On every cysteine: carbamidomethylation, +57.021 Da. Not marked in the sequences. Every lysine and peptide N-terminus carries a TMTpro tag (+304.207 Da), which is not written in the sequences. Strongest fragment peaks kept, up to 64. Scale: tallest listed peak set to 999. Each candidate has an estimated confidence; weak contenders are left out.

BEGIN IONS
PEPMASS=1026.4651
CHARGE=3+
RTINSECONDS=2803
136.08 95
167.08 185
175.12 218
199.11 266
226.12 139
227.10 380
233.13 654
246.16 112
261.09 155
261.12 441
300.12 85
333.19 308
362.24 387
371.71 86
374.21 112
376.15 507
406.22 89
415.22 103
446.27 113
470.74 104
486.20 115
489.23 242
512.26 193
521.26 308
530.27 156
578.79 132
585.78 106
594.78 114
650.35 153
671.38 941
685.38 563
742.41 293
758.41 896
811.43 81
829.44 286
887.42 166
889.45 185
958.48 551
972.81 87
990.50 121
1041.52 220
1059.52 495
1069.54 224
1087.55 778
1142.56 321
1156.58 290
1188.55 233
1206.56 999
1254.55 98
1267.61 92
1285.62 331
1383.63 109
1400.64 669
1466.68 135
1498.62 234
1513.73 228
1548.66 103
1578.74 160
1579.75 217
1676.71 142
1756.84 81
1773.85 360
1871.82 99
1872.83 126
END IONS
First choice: GPPEGSETM(ox)PYIDES(ph)PTMSPQLSAR
Match probability: 99%
Not ruled out: -
Modifications: oxidation on M9 and phosphorylation on S15; Molecular formula: C121[13C]7H203N30[15N]2O49PS2; Theoretical neutral mass: 3076.3731 Da; Bonds covered: 19 of 24; Source protein: Active breakpoint cluster region-related protein (ABR, Q12979); Residues: 39-63; Organism: Homo sapiens; Measured neutral mass: 3076.373 Da; Order not shown by the fragments: P2-E4, P10-Y11, D13-E14, P20-Q21
Peak assignments: b(9) 1206.56 | y(6) 671.38 | y(7) 758.41 | y(10) 1087.55 | y(13)-H3PO4 1400.64 | int(PY-CO) 233.13 | b(4) 685.38 | b(7) 958.48 | b(8) 1059.52 | int(PY) 261.12 | b(1) 362.24 | int(PE) 227.10 | y(16)-H3PO4 1773.85 | b(9)-CH4SO 1142.56 | y(3) 333.19 | b(5) 742.41 | y(11)-H3PO4 1156.58 | b(6) 829.44 | int(PT) 199.11 | int(PYID) 489.23 | y(13) 1498.62 | b(9)-H2O 1188.55 | y(14)-H3PO4 1513.73 | y(10)-H2O 1069.54 | b(8)-H2O 1041.52 | y(1) 175.12 | b(12) 1579.75 | y(8) 889.45 | y(16)-H3PO4^2+ 887.42 | int(PQ) 226.12 | b(11) 1466.68 | y(11)-H3PO4^2+ 578.79 | y(16) M+1 1872.83 | y(9) 990.50 | y(4) 446.27 | y(2) 246.16 | int(PYI) 374.21 | y(16) 1871.82 | y(11) 1254.55 | immonium Y 136.08 | b(6)-H2O 811.43

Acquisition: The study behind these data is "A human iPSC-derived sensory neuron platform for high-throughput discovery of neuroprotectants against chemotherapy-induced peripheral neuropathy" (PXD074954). Taxonomy: Homo sapiens. The sample: run type: fraction series; extract: Fe-NTA phosphopeptide enrichment; fraction: 7. The digesting enzyme was trypsin. The fragmentation method was HCD, and the measurements were made on Orbitrap Ascend.